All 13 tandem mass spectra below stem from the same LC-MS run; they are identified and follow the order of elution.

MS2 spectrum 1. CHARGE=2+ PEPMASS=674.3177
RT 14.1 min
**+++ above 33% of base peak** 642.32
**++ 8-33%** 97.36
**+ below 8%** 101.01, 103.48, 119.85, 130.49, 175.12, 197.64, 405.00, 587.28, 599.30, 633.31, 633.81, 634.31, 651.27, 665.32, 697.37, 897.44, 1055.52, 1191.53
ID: RPAGISDAEM[Oxidation]ER
Confidence: good, 90%
Other contenders: n/a
Modifications: oxidation on M10 | Formula: C53H90N18O21S | Calculated monoisotopic mass: 1346.6249 Da | Cleavages seen: 4 of 11 | From protein: Translation initiation factor IF-2 (infB, A1B587) | Protein positions: 69-80 | Order taken from the database: P2-D7, A8-E9, M10-E11
Peaks accounted for:
- y1, 175.12
- y5-64, 587.28
- prec-64^2, 642.32
- y5, 651.27
- prec-18^2, 665.32
- b7, 697.37
- b9, 897.44
- y11, 1191.53

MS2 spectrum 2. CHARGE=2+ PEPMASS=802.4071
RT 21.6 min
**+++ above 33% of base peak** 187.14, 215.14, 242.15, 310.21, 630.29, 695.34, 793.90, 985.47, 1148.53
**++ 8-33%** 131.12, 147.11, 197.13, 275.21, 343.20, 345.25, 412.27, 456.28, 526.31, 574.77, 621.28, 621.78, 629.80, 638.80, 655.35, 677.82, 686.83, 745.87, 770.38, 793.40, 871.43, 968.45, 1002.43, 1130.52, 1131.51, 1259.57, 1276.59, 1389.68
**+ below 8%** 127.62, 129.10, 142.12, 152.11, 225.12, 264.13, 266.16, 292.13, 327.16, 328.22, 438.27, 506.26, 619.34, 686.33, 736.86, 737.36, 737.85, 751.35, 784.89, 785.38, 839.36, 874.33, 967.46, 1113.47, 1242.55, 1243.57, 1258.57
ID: LTLQYNTDENHKK
Confidence: firm, 99%
Other contenders: n/a
Modifications: none | Formula: C69H110N20O24 | Calculated monoisotopic mass: 1602.8002 Da | Cleavages seen: 12 of 12 | Order taken from the database: none
Peaks accounted for:
- y1-18, 129.10
- y1, 147.11
- a2, 187.14
- b2-18, 197.13
- b2, 215.14
- LQ internal, 242.15
- QY-28 internal, 264.13
- HK internal, 266.16
- y2, 275.21
- QY internal, 292.13
- b3-18, 310.21
- b3, 328.22
- TLQ internal, 343.20
- y3, 412.27
- b4-18, 438.27
- b4, 456.28
- TLQY internal, 506.26
- y4, 526.31
- y9^2, 574.77
- b5, 619.34
- y10-18^2, 629.80
- y10-17^2, 630.29
- y10^2, 638.80
- y5, 655.35
- y11-18^2, 686.33
- y11-17^2, 686.83
- y11^2, 695.34
- y12-18^2, 736.86
- y12-17^2, 737.36
- y12-17^2+i, 737.85
- y12^2, 745.87
- y6, 770.38
- prec-18^2, 793.40
- prec-17^2, 793.90
- y7, 871.43
- y8-18, 967.46
- y8-17, 968.45
- y8, 985.47
- y9-18, 1130.52
- y9-17, 1131.51
- y9, 1148.53
- y10-18, 1258.57
- y10-17, 1259.57
- y10, 1276.59
- y11, 1389.68

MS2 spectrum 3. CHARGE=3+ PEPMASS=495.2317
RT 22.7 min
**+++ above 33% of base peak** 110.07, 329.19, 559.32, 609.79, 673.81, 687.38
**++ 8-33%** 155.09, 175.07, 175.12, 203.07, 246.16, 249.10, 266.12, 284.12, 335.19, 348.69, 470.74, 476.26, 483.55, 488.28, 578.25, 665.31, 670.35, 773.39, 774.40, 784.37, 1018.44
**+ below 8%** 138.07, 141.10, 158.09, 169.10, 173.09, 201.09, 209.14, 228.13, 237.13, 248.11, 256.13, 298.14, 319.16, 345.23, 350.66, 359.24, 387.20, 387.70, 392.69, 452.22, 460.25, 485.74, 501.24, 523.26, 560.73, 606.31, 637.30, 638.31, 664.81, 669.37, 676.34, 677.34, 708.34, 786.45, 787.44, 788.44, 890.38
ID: HQYDRPWGDGPR
Confidence: firm, 99%
Other contenders: n/a
Modifications: none | Formula: C65H90N22O19 | Calculated monoisotopic mass: 1482.6753 Da | Cleavages seen: 7 of 11 | From protein: Cobalamin biosynthesis protein CobW (Pden_2531, A1B524) | Protein positions: 309-320 | Order taken from the database: Y3-D4, P6-W7, G8-D9, G10-P11
Peaks accounted for:
- imm(H), 110.07
- y1-17, 158.09
- y1, 175.12
- b2-18, 248.11
- b2-17, 249.10
- b2, 266.12
- y3, 329.19
- b5^2, 350.66
- y7^2, 392.69
- y8^2, 470.74
- y5, 501.24
- b9^2, 578.25
- y10^2, 609.79
- y11-18^2, 664.81
- y11-17^2, 665.31
- y11^2, 673.81
- y7, 784.37
Likely co-fragmented peptide: HVNTANAPAEPGFR, charge 3, m/z 494.25; its peaks: b2 237.13, b4 452.22, y4 476.26, b5 523.26, b6 637.30, y6 676.34, b7 708.34, y7 773.39

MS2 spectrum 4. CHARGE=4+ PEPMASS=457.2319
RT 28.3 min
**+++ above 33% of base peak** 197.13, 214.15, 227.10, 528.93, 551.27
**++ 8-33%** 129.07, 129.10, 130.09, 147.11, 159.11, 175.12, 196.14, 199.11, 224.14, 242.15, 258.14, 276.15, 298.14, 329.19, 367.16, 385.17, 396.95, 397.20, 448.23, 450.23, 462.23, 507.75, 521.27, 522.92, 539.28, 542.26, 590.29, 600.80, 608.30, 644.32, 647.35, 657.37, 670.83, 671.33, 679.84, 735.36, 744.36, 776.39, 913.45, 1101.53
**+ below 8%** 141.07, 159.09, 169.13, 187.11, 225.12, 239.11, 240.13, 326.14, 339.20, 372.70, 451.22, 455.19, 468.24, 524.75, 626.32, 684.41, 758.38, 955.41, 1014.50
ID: QLPEASVSTHEGKWEK
Confidence: firm, 99%
Other contenders: n/a
Modifications: none | Formula: C80H124N22O27 | Calculated monoisotopic mass: 1824.9006 Da | Cleavages seen: 12 of 15 | From protein: D-3-phosphoglycerate dehydrogenase (Pden_0814, A1B082) | Protein positions: 117-132 | Order taken from the database: Q1-L2, T9-H10, G12-K13
Peaks accounted for:
- y1-18, 129.10
- y1-17, 130.09
- y1, 147.11
- imm(W), 159.09
- SV-28 internal, 159.11
- SV internal, 187.11
- PE-28 internal, 199.11
- a2, 214.15
- b2-18, 224.14
- b2-17, 225.12
- PE internal, 227.10
- TH internal, 239.11
- b2, 242.15
- y2-18, 258.14
- y2, 276.15
- PEA internal, 298.14
- STH internal, 326.14
- b3, 339.20
- PEAS internal, 385.17
- y14^4, 396.95
- y14^4+i, 397.20
- y7-18^2, 448.23
- b4-18, 450.23
- STHE internal, 455.19
- y3, 462.23
- b4, 468.24
- y8^2, 507.75
- b5-18, 521.27
- y14^3, 528.93
- b5, 539.28
- y9-18^2, 542.26
- y9^2, 551.27
- b11^2, 590.29
- y10^2, 600.80
- b6-18, 608.30
- b6, 626.32
- y11^2, 644.32
- y5, 647.35
- y12-18^2, 670.83
- y12-17^2, 671.33
- y12^2, 679.84
- y13-18^2, 735.36
- y13^2, 744.36
- y6-18, 758.38
- y6, 776.39
- prec^2, 913.45
- y8, 1014.50
- y9, 1101.53

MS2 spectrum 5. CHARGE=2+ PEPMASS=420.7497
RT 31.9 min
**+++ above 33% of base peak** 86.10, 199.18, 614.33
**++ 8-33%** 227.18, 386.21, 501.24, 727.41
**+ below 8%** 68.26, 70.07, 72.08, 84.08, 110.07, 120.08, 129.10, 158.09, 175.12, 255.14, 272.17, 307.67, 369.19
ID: LLIDNPR
Confidence: firm, 99%
Other contenders: n/a
Modifications: none | Formula: C37H65N11O11 | Calculated monoisotopic mass: 839.4865 Da | Cleavages seen: 6 of 6 | From protein: Putative transcriptional regulator, Crp/Fnr family (Pden_1850, A1B353) | Protein positions: 85-91 | Order taken from the database: none
Peaks accounted for:
- imm(P), 70.07
- imm(L/I), 86.10
- y1-17, 158.09
- y1, 175.12
- a2, 199.18
- b2, 227.18
- y2-17, 255.14
- y2, 272.17
- y5^2, 307.67
- y3-17, 369.19
- y3, 386.21
- y4, 501.24
- y5, 614.33
- y6, 727.41

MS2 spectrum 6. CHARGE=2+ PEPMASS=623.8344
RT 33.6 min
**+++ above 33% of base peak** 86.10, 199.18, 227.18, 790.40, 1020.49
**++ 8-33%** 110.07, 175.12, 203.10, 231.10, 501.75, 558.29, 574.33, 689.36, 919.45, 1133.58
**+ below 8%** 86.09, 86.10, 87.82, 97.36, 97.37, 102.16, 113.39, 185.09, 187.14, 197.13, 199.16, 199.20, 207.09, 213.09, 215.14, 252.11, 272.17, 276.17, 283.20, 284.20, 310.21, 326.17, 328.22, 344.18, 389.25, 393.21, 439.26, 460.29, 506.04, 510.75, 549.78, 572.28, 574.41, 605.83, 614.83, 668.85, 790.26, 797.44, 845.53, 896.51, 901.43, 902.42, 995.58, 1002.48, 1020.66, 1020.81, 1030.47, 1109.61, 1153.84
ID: ILTETDNALTR
Confidence: firm, 99%
Other contenders: n/a
Modifications: none | Formula: C52H91N15O20 | Calculated monoisotopic mass: 1245.6565 Da | Cleavages seen: 10 of 10 | From protein: ATP-dependent protease ATPase subunit HslU (hslU, A1B5T0) | Protein positions: 335-345 | Order taken from the database: none
Peaks accounted for:
- imm(L/I), 86.10
- y1, 175.12
- LT-28 internal, 187.14
- LT-18 internal, 197.13
- a2, 199.18
- TE-28 internal, 203.10
- TE-18 internal, 213.09
- LT internal, 215.14
- b2, 227.18
- TE internal, 231.10
- y2, 276.17
- b3-18, 310.21
- LTE-18 internal, 326.17
- b3, 328.22
- LTE internal, 344.18
- y3, 389.25
- b4-18, 439.26
- y4, 460.29
- y9-18^2, 501.75
- y9^2, 510.75
- y10-18^2, 558.29
- y5, 574.33
- prec-18^2, 614.83
- y6, 689.36
- y7, 790.40
- y8-18, 901.43
- y8-17, 902.42
- y8, 919.45
- y9-18, 1002.48
- y9, 1020.49
- y10, 1133.58

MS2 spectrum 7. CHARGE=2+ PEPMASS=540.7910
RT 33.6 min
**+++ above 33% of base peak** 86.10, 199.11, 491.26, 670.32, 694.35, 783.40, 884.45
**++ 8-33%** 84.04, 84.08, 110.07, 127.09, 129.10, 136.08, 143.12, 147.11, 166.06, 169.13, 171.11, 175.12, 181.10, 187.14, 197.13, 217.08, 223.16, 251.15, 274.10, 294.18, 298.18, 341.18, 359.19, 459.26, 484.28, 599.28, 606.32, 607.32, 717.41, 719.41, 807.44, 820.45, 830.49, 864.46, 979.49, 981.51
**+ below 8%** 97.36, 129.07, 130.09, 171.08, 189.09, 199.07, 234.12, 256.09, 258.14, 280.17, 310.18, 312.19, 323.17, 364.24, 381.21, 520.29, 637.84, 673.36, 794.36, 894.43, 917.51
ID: VPTIAAM[Oxidation]AYK
Confidence: firm, 99%
Other contenders: n/a
Modifications: oxidation on M7 | Formula: C49H81N11O14S | Calculated monoisotopic mass: 1079.5685 Da | Cleavages seen: 8 of 9 | From protein: Citrate synthase (Pden_3716, A1B8D9) | Protein positions: 170-179 | Order taken from the database: A6-M7
Peaks accounted for:
- imm(K-17), 84.08
- imm(L/I), 86.10
- y1-18, 129.10
- y1-17, 130.09
- imm(Y), 136.08
- y1, 147.11
- a2, 169.13
- b2, 197.13
- b3-18, 280.17
- PTI-18 internal, 294.18
- b3, 298.18
- y2, 310.18
- PTI internal, 312.19
- y3, 381.21
- y9-64^2, 459.26
- y9^2, 491.26
- y5, 599.28
- y6-64, 606.32
- y6, 670.32
- y7-64, 719.41
- y7, 783.40
- y8-64, 820.45
- y8, 884.45
- y9-64, 917.51
- y9, 981.51

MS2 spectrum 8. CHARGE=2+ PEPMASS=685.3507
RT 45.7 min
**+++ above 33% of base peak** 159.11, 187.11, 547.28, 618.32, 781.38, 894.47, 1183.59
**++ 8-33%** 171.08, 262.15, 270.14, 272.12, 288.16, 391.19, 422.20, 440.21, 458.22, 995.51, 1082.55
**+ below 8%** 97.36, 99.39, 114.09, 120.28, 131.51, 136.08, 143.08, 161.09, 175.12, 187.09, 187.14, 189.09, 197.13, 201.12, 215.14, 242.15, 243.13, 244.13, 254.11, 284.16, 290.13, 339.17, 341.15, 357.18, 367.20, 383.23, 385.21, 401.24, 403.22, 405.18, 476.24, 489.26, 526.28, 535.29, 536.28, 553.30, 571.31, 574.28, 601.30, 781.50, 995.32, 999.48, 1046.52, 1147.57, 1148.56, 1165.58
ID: SVTSTLYAGVESR
Confidence: firm, 99%
Other contenders: n/a
Modifications: none | Formula: C58H96N16O22 | Calculated monoisotopic mass: 1368.6885 Da | Cleavages seen: 10 of 12 | From protein: Outer membrane protein assembly factor BamA (bamA, A1B971) | Protein positions: 609-621 | Order taken from the database: S1-V2, G9-V10
Peaks accounted for:
- imm(Y), 136.08
- a2, 159.11
- TS-28 internal, 161.09
- TS-18 internal, 171.08
- y1, 175.12
- b2, 187.11
- TL-28 internal, 187.14
- TS internal, 189.09
- TL-18 internal, 197.13
- VT internal, 201.12
- TL internal, 215.14
- y2, 262.15
- b3-18, 270.14
- TST-18 internal, 272.12
- b3, 288.16
- TST internal, 290.13
- b4-18, 357.18
- y3, 391.19
- TSTL internal, 403.22
- b5-18, 458.22
- b5, 476.24
- y9-18^2, 489.26
- y5, 547.28
- b6-18, 571.31
- y6-17, 601.30
- y6, 618.32
- y7, 781.38
- y8, 894.47
- y9, 995.51
- y10, 1082.55
- y11-18, 1165.58
- y11, 1183.59

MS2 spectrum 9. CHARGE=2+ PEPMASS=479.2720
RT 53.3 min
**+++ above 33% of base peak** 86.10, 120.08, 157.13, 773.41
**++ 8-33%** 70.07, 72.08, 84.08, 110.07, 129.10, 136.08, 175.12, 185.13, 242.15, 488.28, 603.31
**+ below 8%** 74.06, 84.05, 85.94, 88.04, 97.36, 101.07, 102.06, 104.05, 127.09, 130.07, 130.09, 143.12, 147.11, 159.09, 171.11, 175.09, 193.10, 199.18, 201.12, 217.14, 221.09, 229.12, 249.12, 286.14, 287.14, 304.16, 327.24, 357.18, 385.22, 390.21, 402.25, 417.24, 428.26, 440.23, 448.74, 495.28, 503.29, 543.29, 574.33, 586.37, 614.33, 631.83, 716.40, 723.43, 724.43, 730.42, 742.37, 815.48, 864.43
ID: ALGLDALER
Confidence: firm, 99%
Other contenders: n/a
Modifications: none | Formula: C41H72N12O14 | Calculated monoisotopic mass: 956.5291 Da | Cleavages seen: 7 of 8 | From protein: Twin-arginine translocation protein, TatB subunit (Pden_0908, A1B0H5) | Protein positions: 77-85 | Order taken from the database: A1-L2
Peaks accounted for:
- imm(E-18), 84.05
- imm(L/I), 86.10
- imm(D), 88.04
- imm(E), 102.06
- LG-28 internal, 143.12
- a2, 157.13
- LG internal, 171.11
- y1, 175.12
- b2, 185.13
- LD-28 internal, 201.12
- LD internal, 229.12
- b3, 242.15
- GLD internal, 286.14
- y2-17, 287.14
- y2, 304.16
- GLDA internal, 357.18
- y3, 417.24
- y4, 488.28
- y5, 603.31
- y6, 716.40
- y7, 773.41

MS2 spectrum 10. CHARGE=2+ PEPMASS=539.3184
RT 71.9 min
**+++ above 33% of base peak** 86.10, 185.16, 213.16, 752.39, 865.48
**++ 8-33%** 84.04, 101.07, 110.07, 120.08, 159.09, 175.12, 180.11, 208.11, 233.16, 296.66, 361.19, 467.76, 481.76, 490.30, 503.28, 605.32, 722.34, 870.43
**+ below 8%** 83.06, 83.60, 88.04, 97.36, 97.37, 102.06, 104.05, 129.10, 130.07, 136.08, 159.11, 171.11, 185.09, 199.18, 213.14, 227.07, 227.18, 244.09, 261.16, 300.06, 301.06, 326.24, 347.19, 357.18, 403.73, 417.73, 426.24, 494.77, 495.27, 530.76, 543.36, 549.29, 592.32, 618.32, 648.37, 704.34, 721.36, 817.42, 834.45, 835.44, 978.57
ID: VLIFDTTLR
Confidence: firm, 99%
Other contenders: n/a
Modifications: none | Formula: C50H84N12O14 | Calculated monoisotopic mass: 1076.6230 Da | Cleavages seen: 6 of 8 | From protein: 2-isopropylmalate synthase (leuA, A1B9A2) | Protein positions: 7-15 | Order taken from the database: T6-L8
Peaks accounted for:
- imm(L/I), 86.10
- imm(D), 88.04
- imm(F), 120.08
- y1, 175.12
- a2, 185.16
- LI-28 internal, 199.18
- b2, 213.16
- LI internal, 227.18
- IF-28 internal, 233.16
- IF internal, 261.16
- b3, 326.24
- y4, 490.30
- y5, 605.32
- y6, 752.39
- y7, 865.48
- y8, 978.57

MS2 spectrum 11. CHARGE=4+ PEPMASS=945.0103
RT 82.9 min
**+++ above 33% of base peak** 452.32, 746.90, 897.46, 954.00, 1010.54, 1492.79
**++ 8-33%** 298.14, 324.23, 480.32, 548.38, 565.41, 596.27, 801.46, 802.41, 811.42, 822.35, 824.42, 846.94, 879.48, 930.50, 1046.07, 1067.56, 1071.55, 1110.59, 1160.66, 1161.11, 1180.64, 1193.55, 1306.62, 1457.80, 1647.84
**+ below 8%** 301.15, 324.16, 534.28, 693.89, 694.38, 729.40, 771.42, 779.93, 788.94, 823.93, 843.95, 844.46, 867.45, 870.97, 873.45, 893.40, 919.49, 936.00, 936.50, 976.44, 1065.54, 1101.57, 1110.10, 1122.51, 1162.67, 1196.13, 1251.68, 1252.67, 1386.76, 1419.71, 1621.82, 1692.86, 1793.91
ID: LKPLLPPEASNPEATQALLTAEPGSALHETQQGLVR
Confidence: firm, 99%
Other contenders: n/a
Modifications: none | Formula: C166H274N46O54 | Calculated monoisotopic mass: 3776.0109 Da | Cleavages seen: 18 of 35 | From protein: Sel1 domain protein repeat-containing protein (Pden_4745, A1BBB2) | Protein positions: 237-272 | Order taken from the database: L1-L4, P6-N11, P12-E13, P23-S25, T30-R36
Peaks accounted for:
- PEA internal, 298.14
- ATQ internal, 301.15
- PPE internal, 324.16
- PLL internal, 324.23
- b4, 452.32
- y9^2, 534.28
- b5-17, 548.38
- b5, 565.41
- PPEASN internal, 596.27
- b13^2, 693.89
- b14^2, 729.40
- y14^2, 746.90
- b15-17^2, 771.42
- b15^2, 779.93
- y7, 801.46
- y15-18^2, 802.41
- y15^2, 811.42
- b16^2, 843.95
- b16^2+i, 844.46
- y16^2, 846.94
- b17-17^2, 870.97
- b17^2, 879.48
- y17^2, 897.46
- y8, 930.50
- y18^2, 954.00
- y19^2, 1010.54
- y20^2, 1046.07
- y9, 1067.56
- y31^3, 1071.55
- y21-17^2, 1101.57
- y21^2, 1110.10
- b11, 1160.66
- y10, 1180.64
- y23^2, 1196.13
- y11, 1251.68
- y11+i, 1252.67
- b13, 1386.76
- b14, 1457.80
- y14, 1492.79
- y15, 1621.82
- y16, 1692.86
- y17, 1793.91

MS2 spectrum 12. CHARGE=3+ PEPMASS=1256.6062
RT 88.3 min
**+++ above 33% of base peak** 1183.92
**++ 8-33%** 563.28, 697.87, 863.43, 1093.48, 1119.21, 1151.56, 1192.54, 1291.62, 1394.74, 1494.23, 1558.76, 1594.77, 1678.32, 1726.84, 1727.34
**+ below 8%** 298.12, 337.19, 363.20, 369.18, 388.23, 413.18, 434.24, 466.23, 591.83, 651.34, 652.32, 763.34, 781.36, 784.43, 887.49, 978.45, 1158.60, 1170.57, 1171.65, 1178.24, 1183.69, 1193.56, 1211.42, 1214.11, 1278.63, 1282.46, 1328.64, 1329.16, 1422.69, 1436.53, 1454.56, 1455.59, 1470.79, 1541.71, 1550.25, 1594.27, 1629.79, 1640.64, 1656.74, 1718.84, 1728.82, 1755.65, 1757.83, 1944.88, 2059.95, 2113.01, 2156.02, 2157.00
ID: MSPPPAAEPSFTEATAYVWQPDPDRLEPVAEVNR
Confidence: good, 90%
Other contenders: n/a
Modifications: none | Formula: C168H251N43O54S | Calculated monoisotopic mass: 3766.7937 Da | Cleavages seen: 12 of 33 | From protein: Uncharacterized protein (Pden_0910, A1B0H7) | Protein positions: 16-49 | Order taken from the database: M1-S2, P9-F11, T12-D22, P23-D24, R25-E27, P28-E31, V32-R34
Peaks accounted for:
- b3-18, 298.12
- PPAA internal, 337.19
- PPPA internal, 363.20
- PAAE internal, 369.18
- y3, 388.23
- b4, 413.18
- PPPAA internal, 434.24
- PPAAE internal, 466.23
- PPPAAE internal, 563.28
- y10^2, 591.83
- b7, 652.32
- y12^2, 697.87
- b8-18, 763.34
- b8, 781.36
- y7, 784.43
- y31^3, 1151.56
- y32^3, 1183.92
- y23^2, 1328.64
- y12, 1394.74
- y26^2, 1494.23
- y27-17^2, 1550.25
- y27^2, 1558.76
- y28^2, 1594.27
- y28^2+i, 1594.77
- y29^2, 1629.79
- y30^2, 1678.32
- y31^2, 1726.84
- y31^2+i, 1727.34
Likely co-fragmented peptide: WSDEHYDYDATAWDATDADSYVVDDPDLFSER, charge 3, m/z 1257.18; its peaks: y5 651.34, y7 863.43, y8 978.45, y9 1093.48, y10 1192.54, b9 1211.42, b10 1282.46, y11 1291.62, y13 1541.71, b13 1640.64, y14 1656.74, b14 1755.65

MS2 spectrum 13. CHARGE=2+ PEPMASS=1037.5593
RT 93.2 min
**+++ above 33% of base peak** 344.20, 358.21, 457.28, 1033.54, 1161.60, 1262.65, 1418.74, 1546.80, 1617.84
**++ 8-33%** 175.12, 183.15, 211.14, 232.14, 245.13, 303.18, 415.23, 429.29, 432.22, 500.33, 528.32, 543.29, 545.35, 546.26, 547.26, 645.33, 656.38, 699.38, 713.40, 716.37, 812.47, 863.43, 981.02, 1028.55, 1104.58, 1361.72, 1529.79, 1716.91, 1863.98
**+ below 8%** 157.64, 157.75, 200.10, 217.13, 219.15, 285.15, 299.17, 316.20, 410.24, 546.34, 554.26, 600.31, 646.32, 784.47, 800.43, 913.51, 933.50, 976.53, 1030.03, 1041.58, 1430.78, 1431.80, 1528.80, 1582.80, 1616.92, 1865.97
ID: LPFVAQGVTGAGLFAVNEAGR
Confidence: firm, 99%
Other contenders: n/a
Modifications: none | Formula: C94H148N26O27 | Calculated monoisotopic mass: 2073.1007 Da | Cleavages seen: 20 of 20 | From protein: Glycosyl transferase, family 2 (Pden_0844, A1B0B2) | Protein positions: 143-163 | Order taken from the database: none
Peaks accounted for:
- y1, 175.12
- a2, 183.15
- AQ internal, 200.10
- b2, 211.14
- PF-28 internal, 217.13
- y2, 232.14
- PF internal, 245.13
- QGV internal, 285.15
- VAQ internal, 299.17
- y3, 303.18
- PFV internal, 344.20
- b3, 358.21
- PFVA internal, 415.23
- a4, 429.29
- y4, 432.22
- b4, 457.28
- a5, 500.33
- b5, 528.32
- PFVAQ internal, 543.29
- y5, 546.26
- PFVAQG internal, 600.31
- y6, 645.33
- b6, 656.38
- b7, 713.40
- y7, 716.37
- a8, 784.47
- b8, 812.47
- y8, 863.43
- b9, 913.51
- y9, 976.53
- y20^2, 981.02
- prec-18^2, 1028.55
- y10, 1033.54
- b11, 1041.58
- y11, 1104.58
- y12, 1161.60
- y13, 1262.65
- y14, 1361.72
- y15, 1418.74
- y16-18, 1528.80
- y16-17, 1529.79
- y16, 1546.80
- y17, 1617.84
- y18, 1716.91
- y19, 1863.98

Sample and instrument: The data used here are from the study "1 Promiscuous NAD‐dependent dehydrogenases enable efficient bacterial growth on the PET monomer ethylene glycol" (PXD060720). The sample is from Paracoccus denitrificans SD1. Sample details: material: cells. The peptides come from proteins digested with trypsin. Spectra were acquired by HCD fragmentation; the instrument was Orbitrap Exploris 480.